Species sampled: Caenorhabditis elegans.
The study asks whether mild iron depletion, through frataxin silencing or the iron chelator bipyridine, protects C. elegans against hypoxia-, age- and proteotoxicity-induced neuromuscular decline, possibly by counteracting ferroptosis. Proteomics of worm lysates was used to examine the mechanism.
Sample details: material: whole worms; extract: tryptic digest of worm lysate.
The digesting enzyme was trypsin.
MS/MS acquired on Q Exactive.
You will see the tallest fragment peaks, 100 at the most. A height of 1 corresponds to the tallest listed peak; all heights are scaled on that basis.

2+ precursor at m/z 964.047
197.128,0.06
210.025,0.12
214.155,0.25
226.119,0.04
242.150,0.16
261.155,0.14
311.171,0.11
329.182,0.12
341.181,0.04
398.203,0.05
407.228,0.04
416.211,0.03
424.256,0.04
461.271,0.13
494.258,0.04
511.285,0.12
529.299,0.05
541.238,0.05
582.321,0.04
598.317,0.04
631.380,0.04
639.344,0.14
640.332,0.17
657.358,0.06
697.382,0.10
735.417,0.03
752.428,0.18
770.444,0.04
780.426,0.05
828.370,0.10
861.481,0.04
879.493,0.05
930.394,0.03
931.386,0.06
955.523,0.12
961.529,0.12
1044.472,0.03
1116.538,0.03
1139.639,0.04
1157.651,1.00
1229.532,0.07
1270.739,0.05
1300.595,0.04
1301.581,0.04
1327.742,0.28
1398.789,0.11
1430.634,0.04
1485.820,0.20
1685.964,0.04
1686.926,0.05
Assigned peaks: 261.155: y(2) | 461.271: y(4) | 631.380: y(6) | 961.529: y(9) | 1157.651: y(11) | 1270.739: y(12) | 1327.742: y(13) | 1398.789: y(14) | 1485.820: y(15) | 1685.964: y(17) | 242.150: b(2) | 329.182: b(3) | 529.299: b(5) | 657.358: b(7) | 770.444: b(8) | 1139.639: y(11)-H2O | 311.171: b(3)-H2O | 424.256: b(4)-H2O | 511.285: b(5)-H2O | 582.321: b(6)-H2O | 639.344: b(7)-H2O | 640.332: b(7)-NH3 | 752.428: b(8)-H2O | 214.155: a(2) | 955.523: prec-NH3 2+ | 197.128: PV internal | 598.317: PVTTQA internal
Ranking:
1. QISLSAGLPVTTQAVTVNK (0.99)
Modified residues: none; Formula: C84H147N23O28; Calculated mass: 1926.0786 Da; Matched intensity: 76%; Protein's organism: Caenorhabditis elegans; Order not shown by the fragments: Q1-I2, P9-V10, T11-Q13, A14-V15, T16-V17, N18-K19